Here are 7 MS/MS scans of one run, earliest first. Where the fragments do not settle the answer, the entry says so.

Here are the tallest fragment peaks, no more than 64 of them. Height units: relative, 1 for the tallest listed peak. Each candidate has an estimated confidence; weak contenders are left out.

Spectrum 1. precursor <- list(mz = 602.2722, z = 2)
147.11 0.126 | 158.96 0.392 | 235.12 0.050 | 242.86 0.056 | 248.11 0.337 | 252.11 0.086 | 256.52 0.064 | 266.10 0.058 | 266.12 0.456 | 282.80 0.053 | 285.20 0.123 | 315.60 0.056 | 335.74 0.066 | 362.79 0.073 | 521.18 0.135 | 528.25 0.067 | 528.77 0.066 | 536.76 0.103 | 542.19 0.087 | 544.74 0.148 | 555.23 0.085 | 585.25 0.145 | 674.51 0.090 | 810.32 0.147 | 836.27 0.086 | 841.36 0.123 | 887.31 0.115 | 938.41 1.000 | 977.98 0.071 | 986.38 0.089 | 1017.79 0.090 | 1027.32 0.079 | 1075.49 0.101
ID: GAHPSGGADDVAK with a sodium ion in place of a proton (+21.982 Da); the site is not settled
Match confidence: probable, 90%
Source protein: Cytoskeleton-associated protein 4 (Ckap4, D3ZH41); Observed mass: 1202.530 Da
Marked peaks:
ion	m/z
y1	147.11
internal-HP	235.12
b3-H2O	248.11
b3	266.12
y9	841.36
b10	887.31
y10	938.41
b11	986.38
y11	1075.49

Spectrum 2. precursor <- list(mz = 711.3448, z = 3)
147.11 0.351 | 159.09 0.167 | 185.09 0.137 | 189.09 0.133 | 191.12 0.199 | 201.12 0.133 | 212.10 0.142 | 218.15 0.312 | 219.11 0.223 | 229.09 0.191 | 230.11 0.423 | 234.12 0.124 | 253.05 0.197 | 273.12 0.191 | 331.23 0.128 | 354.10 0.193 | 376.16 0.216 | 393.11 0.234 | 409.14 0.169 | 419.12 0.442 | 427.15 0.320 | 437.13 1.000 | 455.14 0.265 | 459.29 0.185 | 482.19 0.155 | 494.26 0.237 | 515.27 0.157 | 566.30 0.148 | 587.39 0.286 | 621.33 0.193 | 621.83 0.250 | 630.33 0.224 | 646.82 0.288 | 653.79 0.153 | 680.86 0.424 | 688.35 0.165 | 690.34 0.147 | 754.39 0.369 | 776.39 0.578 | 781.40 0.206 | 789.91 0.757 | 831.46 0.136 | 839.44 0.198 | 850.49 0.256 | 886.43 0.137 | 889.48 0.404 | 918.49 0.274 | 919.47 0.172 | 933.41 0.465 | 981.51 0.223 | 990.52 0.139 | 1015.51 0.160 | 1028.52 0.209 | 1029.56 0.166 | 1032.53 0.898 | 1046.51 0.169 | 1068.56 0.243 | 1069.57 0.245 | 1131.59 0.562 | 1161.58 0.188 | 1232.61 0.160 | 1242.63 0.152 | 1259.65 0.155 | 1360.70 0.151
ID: TC[Trioxidation]TTVAFTQVNSEDKGALAK
Match confidence: probable, 90%
Calculated mass: 2131.0103 Da; Mass error: +1.1 ppm; Observed mass: 2131.013 Da
Marked peaks:
ion	m/z
y1	147.11
internal-AF-CO	191.12
y2-NH3	201.12
internal-TQ-H2O	212.10
y2	218.15
internal-AF	219.11
internal-TQ	230.11
b2	253.05
y3	331.23
b3	354.10
a4	427.15
b4-H2O	437.13
b4	455.14
y5	459.29
y11^2	566.30
y6	587.39
y12-H2O^2	621.33
y12-H2O^2 isotope	621.83
y12^2	630.33
y13^2	680.86
y14^2	754.39
y15-NH3^2	781.40
y15^2	789.91
y8	831.46
y16^2	839.44
y9	918.49
y10-NH3	1015.51
y10	1032.53
y11	1131.59
y12-NH3	1242.63
y12	1259.65
y13	1360.70

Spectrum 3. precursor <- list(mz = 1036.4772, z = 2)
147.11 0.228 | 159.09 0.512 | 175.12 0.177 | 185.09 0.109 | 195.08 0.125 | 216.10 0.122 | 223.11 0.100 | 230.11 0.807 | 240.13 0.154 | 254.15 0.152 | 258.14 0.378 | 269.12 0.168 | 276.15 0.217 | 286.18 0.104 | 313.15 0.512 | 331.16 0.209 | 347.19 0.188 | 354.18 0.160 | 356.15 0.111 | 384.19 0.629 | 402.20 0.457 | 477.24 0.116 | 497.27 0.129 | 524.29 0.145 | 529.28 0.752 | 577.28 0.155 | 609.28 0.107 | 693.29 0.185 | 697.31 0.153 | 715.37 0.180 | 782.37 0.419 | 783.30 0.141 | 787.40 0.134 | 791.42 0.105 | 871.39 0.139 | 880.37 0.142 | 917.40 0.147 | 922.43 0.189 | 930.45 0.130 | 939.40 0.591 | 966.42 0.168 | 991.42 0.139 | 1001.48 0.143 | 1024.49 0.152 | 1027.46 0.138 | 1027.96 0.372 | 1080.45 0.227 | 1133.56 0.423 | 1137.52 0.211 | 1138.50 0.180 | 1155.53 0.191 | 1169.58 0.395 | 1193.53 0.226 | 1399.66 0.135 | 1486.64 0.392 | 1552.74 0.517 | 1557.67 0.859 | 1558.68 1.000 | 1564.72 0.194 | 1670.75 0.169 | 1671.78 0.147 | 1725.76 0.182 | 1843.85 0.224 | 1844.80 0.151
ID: TQTAIASEDMPNTLTEAEK plus a sodium ion in place of a proton (+21.982 Da), site not determined
Match confidence: probable, 90%
Source protein: Spectrin beta chain (Sptbn1, A6JQC5); Observed mass: 2070.940 Da
Marked peaks:
ion	m/z
y1	147.11
internal-NT	216.10
b2	230.11
y2-H2O	258.14
y2	276.15
internal-TAI	286.18
b3-H2O	313.15
b3	331.16
y3	347.19
b4-H2O	384.19
b4	402.20
b5-H2O	497.27
y5	577.28
y7	791.42
b9	939.40
parent-NH3^2	1027.96
y10	1133.56
y13	1486.64
y14	1557.67
y14 isotope	1558.68
y15	1670.75
b16	1725.76

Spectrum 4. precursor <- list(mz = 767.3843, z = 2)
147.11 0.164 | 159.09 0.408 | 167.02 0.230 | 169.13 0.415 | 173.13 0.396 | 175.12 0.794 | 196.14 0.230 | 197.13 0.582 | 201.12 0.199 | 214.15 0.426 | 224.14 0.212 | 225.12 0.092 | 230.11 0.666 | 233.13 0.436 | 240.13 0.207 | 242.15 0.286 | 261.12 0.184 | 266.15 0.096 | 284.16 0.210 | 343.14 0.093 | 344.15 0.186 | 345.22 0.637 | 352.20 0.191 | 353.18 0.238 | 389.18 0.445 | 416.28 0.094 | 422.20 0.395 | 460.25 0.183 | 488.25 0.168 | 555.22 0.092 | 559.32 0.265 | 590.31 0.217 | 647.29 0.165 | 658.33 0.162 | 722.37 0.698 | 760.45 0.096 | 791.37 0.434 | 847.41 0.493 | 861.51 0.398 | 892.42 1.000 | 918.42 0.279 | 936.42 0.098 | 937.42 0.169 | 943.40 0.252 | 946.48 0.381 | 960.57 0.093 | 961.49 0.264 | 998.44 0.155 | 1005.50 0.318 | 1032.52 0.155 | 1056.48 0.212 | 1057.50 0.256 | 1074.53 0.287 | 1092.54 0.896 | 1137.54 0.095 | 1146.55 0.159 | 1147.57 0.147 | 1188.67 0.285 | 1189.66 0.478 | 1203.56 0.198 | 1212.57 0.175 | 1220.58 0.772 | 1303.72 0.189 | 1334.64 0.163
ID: ASVENASLEDLAEGK via the M+1 peak
Match confidence: uncertain, 55%
Other candidates: other - uncertain, 45%
Observed mass: 1532.754 Da (M+1 peak)
Marked peaks:
ion	m/z
y1	147.11
b3-H2O	240.13
y9	961.49
b10-H2O	998.44
y10	1032.52
y11	1146.55

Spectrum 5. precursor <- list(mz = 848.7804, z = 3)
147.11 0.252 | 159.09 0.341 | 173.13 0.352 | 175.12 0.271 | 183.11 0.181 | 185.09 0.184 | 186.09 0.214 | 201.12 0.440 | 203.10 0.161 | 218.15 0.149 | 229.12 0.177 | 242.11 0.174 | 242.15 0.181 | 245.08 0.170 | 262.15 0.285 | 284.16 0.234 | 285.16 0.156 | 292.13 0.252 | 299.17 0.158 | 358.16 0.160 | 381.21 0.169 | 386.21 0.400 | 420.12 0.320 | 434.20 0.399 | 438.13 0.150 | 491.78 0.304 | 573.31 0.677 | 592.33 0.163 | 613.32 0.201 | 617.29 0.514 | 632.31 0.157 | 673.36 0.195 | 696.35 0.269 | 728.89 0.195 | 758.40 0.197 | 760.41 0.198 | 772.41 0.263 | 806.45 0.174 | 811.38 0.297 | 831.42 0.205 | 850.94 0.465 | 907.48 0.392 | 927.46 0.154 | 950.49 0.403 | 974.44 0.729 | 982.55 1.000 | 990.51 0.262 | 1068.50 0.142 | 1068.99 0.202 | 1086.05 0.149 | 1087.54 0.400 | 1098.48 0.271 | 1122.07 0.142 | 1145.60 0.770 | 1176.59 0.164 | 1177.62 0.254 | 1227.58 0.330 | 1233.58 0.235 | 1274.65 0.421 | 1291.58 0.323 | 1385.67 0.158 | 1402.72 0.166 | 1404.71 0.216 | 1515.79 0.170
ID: VTTADELLGQLQGQVTEKDQEIK via the M+1 peak
Match confidence: secure, 99%
Calculated mass: 2542.3126 Da; Observed mass: 2543.319 Da (M+1 peak)
Marked peaks:
ion	m/z
y1	147.11
a2	173.13
b2-H2O	183.11
b2	201.12
b3-H2O	284.16
internal-GQV	285.16
internal-LGQ	299.17
internal-DEL	358.16
y5	632.31
y13^2	758.40
y6	760.41
y15^2	850.94
y16^2	907.48
y8	990.51
y19^2	1086.05
y11	1274.65
y12-NH3	1385.67
y12	1402.72
y13	1515.79

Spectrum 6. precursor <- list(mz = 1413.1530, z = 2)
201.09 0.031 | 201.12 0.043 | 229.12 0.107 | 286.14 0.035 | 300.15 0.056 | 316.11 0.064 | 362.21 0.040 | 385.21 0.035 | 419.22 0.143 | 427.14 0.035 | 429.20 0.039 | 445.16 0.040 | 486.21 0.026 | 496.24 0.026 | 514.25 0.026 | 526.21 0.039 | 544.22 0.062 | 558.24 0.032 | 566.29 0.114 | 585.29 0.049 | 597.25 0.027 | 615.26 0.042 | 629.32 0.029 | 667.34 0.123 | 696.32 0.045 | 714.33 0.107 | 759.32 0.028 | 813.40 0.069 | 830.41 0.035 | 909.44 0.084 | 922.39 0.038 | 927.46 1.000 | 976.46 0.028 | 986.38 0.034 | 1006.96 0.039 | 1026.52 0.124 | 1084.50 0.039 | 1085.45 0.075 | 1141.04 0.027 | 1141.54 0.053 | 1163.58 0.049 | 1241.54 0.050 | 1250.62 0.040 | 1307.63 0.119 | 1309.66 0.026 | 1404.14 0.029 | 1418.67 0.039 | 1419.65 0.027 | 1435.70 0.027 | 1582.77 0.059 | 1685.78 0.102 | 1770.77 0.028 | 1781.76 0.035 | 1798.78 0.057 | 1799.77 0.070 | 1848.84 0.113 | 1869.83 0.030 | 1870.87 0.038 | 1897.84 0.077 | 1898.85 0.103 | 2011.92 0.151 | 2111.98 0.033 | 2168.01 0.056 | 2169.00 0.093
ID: VEAEDVGVYYCAN[Deamidated]LQELPYTFGGGTK via the M+1 peak
Match confidence: favoured, 65%
Other candidates: VEAEDVGVYYCANLQ[Deamidated]ELPYTFGGGTK via the M+1 peak - outside chance, 25%
Observed mass: 2824.291 Da (M+1 peak)
Marked peaks, taking the likeliest candidate:
ion	m/z
internal-EA	201.09
a2	201.12
b2	229.12
b3	300.15
internal-AED	316.11
y4	362.21
y5	419.22
b4	429.20
internal-EAED	445.16
b5-H2O	526.21
b5	544.22
y6	566.29
y7	667.34
y8	830.41
y9-H2O	909.44
y9	927.46
y21^2	1141.04
y21^2 isotope	1141.54
parent-NH3^2	1404.14
b17	1897.84
b17 isotope	1898.85

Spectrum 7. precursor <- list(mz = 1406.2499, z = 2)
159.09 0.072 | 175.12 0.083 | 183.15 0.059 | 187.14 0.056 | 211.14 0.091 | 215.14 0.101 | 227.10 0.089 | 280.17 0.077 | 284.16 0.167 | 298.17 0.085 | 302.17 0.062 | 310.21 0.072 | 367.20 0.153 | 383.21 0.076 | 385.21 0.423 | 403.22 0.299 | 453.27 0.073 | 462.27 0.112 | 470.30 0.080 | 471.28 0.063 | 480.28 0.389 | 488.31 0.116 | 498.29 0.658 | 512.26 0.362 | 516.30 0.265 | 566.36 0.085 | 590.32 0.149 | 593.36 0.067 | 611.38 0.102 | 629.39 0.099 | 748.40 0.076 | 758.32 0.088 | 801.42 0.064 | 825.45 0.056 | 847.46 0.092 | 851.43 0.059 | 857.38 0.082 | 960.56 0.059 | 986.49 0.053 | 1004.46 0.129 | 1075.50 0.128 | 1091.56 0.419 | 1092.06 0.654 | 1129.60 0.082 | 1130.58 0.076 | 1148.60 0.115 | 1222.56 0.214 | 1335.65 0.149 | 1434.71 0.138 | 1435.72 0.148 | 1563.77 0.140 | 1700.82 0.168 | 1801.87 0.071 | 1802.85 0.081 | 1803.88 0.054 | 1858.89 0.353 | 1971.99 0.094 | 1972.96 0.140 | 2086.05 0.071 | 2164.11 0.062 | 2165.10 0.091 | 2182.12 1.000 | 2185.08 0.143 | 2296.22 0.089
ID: STLTLIPLLGTHEVIFAFVMDEHAR via the M+1 peak
Match confidence: secure, 99%
Calculated mass: 2809.4837 Da; Observed mass: 2810.485 Da (M+1 peak)
Marked peaks:
ion	m/z
y1	175.12
internal-IP-CO	183.15
internal-TL-CO	187.14
internal-IP	211.14
internal-TL	215.14
b3-H2O	284.16
b3	302.17
y3	383.21
b4-H2O	385.21
b4	403.22
a5	488.31
b5-H2O	498.29
y4	512.26
b5	516.30
b6-H2O	611.38
b6	629.39
y6	758.32
y7	857.38
y17^2	986.49
y8	1004.46
y9	1075.50
y19^2	1091.56
y19^2 isotope	1092.06
y10	1222.56
y11	1335.65
y12	1434.71
y12 isotope	1435.72
y13	1563.77
y14	1700.82
y15	1801.87
y16	1858.89
y17	1971.99
y19-H2O	2164.11
y19-NH3	2165.10
y19	2182.12

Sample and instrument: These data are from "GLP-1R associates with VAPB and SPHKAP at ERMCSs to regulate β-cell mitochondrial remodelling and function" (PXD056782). The sample material stems from Rattus norvegicus. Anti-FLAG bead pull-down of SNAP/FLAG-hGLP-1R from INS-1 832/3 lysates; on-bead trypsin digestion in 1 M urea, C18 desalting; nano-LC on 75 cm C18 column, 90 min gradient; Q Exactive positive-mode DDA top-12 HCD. The sample: material: beta cell line (insulinoma cells); extract: anti-FLAG co-immunoprecipitate, on-bead tryptic digest. Proteolysis was carried out with trypsin. The peptide ions were fragmented by HCD; the mass spectrometer was Q Exactive.